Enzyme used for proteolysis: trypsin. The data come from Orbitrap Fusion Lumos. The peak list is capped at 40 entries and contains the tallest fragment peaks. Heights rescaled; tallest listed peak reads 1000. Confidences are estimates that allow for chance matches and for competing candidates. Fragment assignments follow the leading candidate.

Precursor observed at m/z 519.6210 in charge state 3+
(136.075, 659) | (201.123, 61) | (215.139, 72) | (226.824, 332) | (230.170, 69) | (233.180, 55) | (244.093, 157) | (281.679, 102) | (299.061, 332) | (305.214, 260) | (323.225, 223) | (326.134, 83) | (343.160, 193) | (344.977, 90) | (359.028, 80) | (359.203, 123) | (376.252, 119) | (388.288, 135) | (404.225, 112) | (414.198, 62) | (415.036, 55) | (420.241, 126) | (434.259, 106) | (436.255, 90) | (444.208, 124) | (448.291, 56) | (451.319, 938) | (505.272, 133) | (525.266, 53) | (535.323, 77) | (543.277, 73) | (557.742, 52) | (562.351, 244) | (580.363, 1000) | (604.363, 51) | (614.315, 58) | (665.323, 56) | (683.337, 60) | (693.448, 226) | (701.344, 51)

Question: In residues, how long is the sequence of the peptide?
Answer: The peptide has 11 residues.

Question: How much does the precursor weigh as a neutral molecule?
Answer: 1555.841 Da [(m/z − 1.00728) × 3].

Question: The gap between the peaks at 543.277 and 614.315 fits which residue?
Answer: The gap amounts to 71.038; the matching residue is alanine (A) at residue mass 71.037.

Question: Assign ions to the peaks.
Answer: y1+ +K[+304.2071] 451.32, y2+ +E 580.36, y3+ +L 693.45, b2+ +TV 201.12, b4+ +QD 444.21, b5+ +V 543.28, b6+ +A 614.32, b7+ +S 701.34, y2-H2O+ 562.35, y2-H2O++ 281.68, y4-NH3++ 420.24, b5-H2O+ 525.27, b7-H2O+ 683.34, internal-QD 244.09, internal-VQD 343.16, internal-QDVA 414.20, immonium Y 136.08, whole tag 305.21

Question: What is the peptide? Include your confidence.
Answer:
- TVQDVASYLEK[+304.2071] (prob. 99%)

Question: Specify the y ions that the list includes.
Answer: y1, y2 and y3.

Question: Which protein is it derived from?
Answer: Acyl carrier protein (acpP, Q6MLJ8), residues 64 to 74.

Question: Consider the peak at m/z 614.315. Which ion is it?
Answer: The ion b6+ gives the peak at m/z 614.315; it corresponds to the first 6 residues (TVQDVA), charge 1+.

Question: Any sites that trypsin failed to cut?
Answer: No, none.